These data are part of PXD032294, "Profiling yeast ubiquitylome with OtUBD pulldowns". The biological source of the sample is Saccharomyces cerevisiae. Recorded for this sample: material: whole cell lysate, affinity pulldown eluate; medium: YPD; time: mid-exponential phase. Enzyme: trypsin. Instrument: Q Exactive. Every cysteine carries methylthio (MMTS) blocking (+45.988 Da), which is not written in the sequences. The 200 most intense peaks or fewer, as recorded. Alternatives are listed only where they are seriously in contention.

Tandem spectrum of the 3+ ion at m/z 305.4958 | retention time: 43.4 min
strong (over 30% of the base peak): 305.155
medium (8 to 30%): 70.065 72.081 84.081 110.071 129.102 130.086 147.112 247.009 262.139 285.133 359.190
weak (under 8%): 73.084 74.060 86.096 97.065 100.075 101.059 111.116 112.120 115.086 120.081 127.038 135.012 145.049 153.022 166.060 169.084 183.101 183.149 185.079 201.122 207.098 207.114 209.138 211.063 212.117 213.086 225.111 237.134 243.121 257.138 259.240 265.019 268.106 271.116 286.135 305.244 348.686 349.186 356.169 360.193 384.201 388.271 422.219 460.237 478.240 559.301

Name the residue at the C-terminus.
K, lysine.

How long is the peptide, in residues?
It has 8 residues.

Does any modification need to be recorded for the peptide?
No, nothing to report.

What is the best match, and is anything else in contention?
AFHVTPDK
Posterior probability: 99%

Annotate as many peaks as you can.
70.07 [P immonium] | 72.08 [V immonium] | 73.08 [V immonium isotope] | 74.06 [y1 2+] | 84.08 [K-NH3 immonium] | 110.07 [H immonium] | 120.08 [F immonium] | 129.10 [y1-H2O] | 130.09 [y1-NH3] | 147.11 [y1] | 201.12 [int(VT)] | 209.14 [int(HV-CO)] | 213.09 [int(PD)] | 237.13 [int(HV)] | 257.14 [int(FH-CO)] | 262.14 [y2] | 285.13 [int(FH)] | 286.14 [int(FH) isotope] | 348.69 [y6 2+] | 349.19 [y6 2+ isotope] | 356.17 [b3] | 359.19 [y3] | 360.19 [y3 isotope] | 384.20 [int(FHV)] | 422.22 [y7 2+] | 460.24 [y4] | 559.30 [y5]

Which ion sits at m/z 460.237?
Identity of m/z 460.237: y4 - the last 4 residues (TPDK), charge 1+.

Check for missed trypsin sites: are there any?
No missed sites.

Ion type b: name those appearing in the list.
b3.

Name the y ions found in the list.
y1, y2, y3, y4, y5, y6 and y7.